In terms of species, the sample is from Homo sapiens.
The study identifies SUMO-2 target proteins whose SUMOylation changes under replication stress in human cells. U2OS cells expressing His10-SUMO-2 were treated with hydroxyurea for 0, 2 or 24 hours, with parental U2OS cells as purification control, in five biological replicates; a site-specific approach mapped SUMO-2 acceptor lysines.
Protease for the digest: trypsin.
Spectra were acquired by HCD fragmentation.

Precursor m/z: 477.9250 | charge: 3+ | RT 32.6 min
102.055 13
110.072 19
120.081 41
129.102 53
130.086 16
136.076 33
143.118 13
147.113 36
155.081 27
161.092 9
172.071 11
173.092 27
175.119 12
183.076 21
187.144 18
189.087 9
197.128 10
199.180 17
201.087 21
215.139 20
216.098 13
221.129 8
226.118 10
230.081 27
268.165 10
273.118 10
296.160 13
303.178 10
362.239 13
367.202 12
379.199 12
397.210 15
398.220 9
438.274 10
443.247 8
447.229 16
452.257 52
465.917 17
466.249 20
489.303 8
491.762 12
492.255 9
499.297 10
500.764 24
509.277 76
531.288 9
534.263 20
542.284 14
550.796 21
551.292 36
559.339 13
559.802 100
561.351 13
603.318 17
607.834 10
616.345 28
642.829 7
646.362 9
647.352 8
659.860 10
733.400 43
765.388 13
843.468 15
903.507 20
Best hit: EALTNGLSFHSKK - 0.99
Molecular formula: C63H102N18O20
Calculated mass: 1430.7518 Da
Error: +1.0 ppm
Share of listed intensity explained: 65%
Cleavages seen: 9 of 12
Protein match: Autism susceptibility gene 2 protein (AUTS2, Q8WXX7)
Precursor neutral mass: 1430.753 Da
Residues the ladder does not order: E1-A2, G6-L7, S11-K12
Marked peaks:
ion	m/z
y1+	147.113
y3+	362.239
y4+	499.297
y5+	646.362
y6+	733.400
y6++	367.202
y8+	903.507
y8++	452.257
y9++	509.277
y10++	559.802
y11++	616.345
b2+	201.087
y1-H2O+	129.102
y1-NH3+	130.086
y8-H2O++	443.247
y9-NH3++	500.764
y10-H2O++	550.796
y10-NH3++	551.292
y11-NH3++	607.834
b2-H2O+	183.076
b3-H2O+	296.160
b4-H2O+	397.210
a1+	102.055
a2+	173.092
int NG	172.071
int LT-CO	187.144
int LT-H2O	197.128
int LT	215.139
int TN	216.098
int TNG	273.118
immonium H	110.072
immonium F	120.081